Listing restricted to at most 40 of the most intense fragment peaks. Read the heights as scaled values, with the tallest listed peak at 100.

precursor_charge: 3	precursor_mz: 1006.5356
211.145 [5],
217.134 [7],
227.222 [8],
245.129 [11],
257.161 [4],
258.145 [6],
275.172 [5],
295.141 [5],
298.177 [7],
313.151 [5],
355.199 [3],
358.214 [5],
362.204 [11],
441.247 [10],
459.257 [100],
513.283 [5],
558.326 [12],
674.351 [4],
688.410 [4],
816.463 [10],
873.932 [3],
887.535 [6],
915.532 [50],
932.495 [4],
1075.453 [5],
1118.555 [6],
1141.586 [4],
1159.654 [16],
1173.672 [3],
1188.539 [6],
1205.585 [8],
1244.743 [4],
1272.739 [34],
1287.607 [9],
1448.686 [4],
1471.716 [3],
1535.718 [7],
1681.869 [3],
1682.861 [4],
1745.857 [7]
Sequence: KIGFEIGAVPFIPISGWSGENM[Oxidation]IVPSQK (confidence 99%)
Mods: oxidation on M22
Chemical formula: C140H217N33O39S
Calculated mass: 3016.5732 Da
Intensity explained: 90%
Bond coverage: 14 of 27
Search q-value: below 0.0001
Protein match: Elongation factor 1-alpha (eef1a1l3, Q7ZWA1)
Protein's organism: Danio rerio
Precursor neutral mass: 3016.585 Da
Order taken from the database: K1-I6, G7-A8, P10-F11, P13-I14, G16-W17, G19-E20, N21-I23, Q27-K28
Fragment ions:
211.145 [5] <internal IP>,
217.134 [7] <internal PF-CO>,
227.222 [8] <?>,
245.129 [11] <internal PF>,
257.161 [4] <y2-H2O>,
258.145 [6] <y2-NH3>,
275.172 [5] <y2>,
295.141 [5] <internal PSQ-H2O>,
298.177 [7] <internal PIS>,
313.151 [5] <internal PSQ>,
355.199 [3] <internal PISG>,
358.214 [5] <internal PFI>,
362.204 [11] <y3>,
441.247 [10] <y4-H2O>,
459.257 [100] <y4>,
513.283 [5] <?>,
558.326 [12] <y5>,
674.351 [4] <?>,
688.410 [4] <b6>,
816.463 [10] <b8>,
873.932 [3] <?>,
887.535 [6] <a9>,
915.532 [50] <b9>,
932.495 [4] <y8>,
1075.453 [5] <?>,
1118.555 [6] <y10>,
1141.586 [4] <y11-CH4SO>,
1159.654 [16] <b11>,
1173.672 [3] <?>,
1188.539 [6] <?>,
1205.585 [8] <y11>,
1244.743 [4] <a12>,
1272.739 [34] <b12>,
1287.607 [9] <?>,
1448.686 [4] <y13>,
1471.716 [3] <y14-CH4SO>,
1535.718 [7] <y14>,
1681.869 [3] <y16-CH4SO>,
1682.861 [4] <y16-CH4SO M+1>,
1745.857 [7] <y16>

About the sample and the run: Material from Danio rerio was analysed. Digestion was done with trypsin. The technique used to fragment the peptides was HCD.